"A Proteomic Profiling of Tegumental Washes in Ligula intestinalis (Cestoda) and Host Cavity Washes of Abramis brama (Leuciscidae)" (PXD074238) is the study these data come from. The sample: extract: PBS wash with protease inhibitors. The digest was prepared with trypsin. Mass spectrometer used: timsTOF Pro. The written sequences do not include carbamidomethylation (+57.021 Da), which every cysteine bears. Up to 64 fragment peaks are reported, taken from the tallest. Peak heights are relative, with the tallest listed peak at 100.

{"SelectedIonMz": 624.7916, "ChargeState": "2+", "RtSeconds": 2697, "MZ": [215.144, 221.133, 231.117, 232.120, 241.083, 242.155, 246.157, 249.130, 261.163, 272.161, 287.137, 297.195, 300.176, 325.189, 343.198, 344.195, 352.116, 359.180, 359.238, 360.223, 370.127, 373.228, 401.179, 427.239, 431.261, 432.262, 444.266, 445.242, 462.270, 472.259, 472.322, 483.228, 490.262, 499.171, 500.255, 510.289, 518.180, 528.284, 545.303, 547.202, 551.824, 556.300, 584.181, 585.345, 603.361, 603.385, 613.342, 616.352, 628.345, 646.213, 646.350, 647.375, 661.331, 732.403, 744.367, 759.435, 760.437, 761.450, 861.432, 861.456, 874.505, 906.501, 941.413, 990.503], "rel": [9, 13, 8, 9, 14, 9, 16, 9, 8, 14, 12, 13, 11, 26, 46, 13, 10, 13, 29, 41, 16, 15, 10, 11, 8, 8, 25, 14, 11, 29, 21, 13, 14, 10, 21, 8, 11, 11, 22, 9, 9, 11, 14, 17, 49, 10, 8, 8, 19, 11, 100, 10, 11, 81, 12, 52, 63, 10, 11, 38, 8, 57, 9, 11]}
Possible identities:
  [Formyl]-TEEEEMILAR (likely, 80%)
  T[Formyl]EEEEMILAR (unlikely, 5%)
Neutral mass: 1247.569 Da
Fragment assignments under the best match:
- y2, 246.157
- y3, 359.238
- y4, 472.322
- y5, 603.361
- y6, 732.403
- y7, 861.456
- y8, 990.503
- b5, 646.213
- b2-H2O, 241.083
- b3-H2O, 370.127
- b4-H2O, 499.171